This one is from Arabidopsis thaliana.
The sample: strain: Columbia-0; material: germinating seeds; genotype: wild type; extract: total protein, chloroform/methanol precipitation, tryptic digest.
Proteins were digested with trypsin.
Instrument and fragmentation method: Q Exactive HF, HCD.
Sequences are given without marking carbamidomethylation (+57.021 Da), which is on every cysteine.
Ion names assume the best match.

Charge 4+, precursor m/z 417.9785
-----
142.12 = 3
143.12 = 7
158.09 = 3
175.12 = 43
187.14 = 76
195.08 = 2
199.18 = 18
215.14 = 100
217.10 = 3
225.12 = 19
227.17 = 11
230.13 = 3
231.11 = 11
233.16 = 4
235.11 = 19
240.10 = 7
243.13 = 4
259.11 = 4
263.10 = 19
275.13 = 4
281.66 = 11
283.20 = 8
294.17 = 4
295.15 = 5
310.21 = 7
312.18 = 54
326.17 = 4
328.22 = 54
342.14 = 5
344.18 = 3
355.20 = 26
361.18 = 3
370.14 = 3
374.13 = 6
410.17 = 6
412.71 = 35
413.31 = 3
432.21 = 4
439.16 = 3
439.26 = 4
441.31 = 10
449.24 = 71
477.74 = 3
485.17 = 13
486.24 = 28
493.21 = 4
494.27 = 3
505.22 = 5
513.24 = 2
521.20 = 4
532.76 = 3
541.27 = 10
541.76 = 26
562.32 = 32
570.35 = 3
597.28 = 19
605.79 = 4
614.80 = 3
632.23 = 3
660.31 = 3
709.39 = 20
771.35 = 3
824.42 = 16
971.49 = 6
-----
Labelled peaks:
215.14  b(2)
187.14  a(2)
449.24  y(3)
312.18  y(2)
328.22  b(3)
175.12  y(1)
412.71  y(6)^2
562.32  y(4)
486.24  y(7)^2
355.20  y(5)^2
541.76  y(8)-NH3^2
709.39  y(5)
263.10  internal FD
235.11  internal FD-CO
225.12  y(3)^2
199.18  internal LL-CO
824.42  y(6)
281.66  y(4)^2
227.17  internal LL
441.31  b(4)
541.27  y(8)-H2O^2
310.21  b(3)-H2O
410.17  internal FDF
971.49  y(7)
295.15  y(2)-NH3
275.13  internal HH
243.13  internal LE
605.79  y(9)-H2O^2
432.21  y(3)-NH3
294.17  y(2)-H2O
614.80  y(9)^2
158.09  y(1)-NH3
570.35  b(5)
413.31  a(4)
513.24  internal DFLH
Best hit: TLLLEQFDFLHHR (0.99)
Molecular formula: C78H117N21O20
Calculated mass: 1667.8784 Da
Mass error: +3.9 ppm
Cleavages seen: 11 of 12
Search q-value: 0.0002
Precursor neutral mass: 1667.885 Da
Order not fixed by the main ion series: T1-L2